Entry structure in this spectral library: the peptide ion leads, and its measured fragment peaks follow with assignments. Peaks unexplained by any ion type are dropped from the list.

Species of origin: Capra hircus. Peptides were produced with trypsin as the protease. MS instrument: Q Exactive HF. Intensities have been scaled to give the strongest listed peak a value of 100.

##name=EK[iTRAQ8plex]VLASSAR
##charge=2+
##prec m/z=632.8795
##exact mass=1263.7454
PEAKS
(112.087, 16.0) "Imm-R-NH3"
(158.093, 34.5) "y1-NH3"
(175.119, 100.0) "y1"
(229.130, 17.4) "y2-NH3"
(246.156, 14.9) "y2"
(316.165, 20.9) "y3-NH3"
(333.189, 8.3) "y3"
(420.221, 18.2) "y4"
(491.258, 29.8) "y5"
(562.347, 33.7) "b2"
(604.342, 48.1) "y6"
(643.405, 16.9) "b3-H2O"
(703.412, 52.9) "y7"
(774.501, 9.3) "b4"
$$$$
Estimated probability: 99%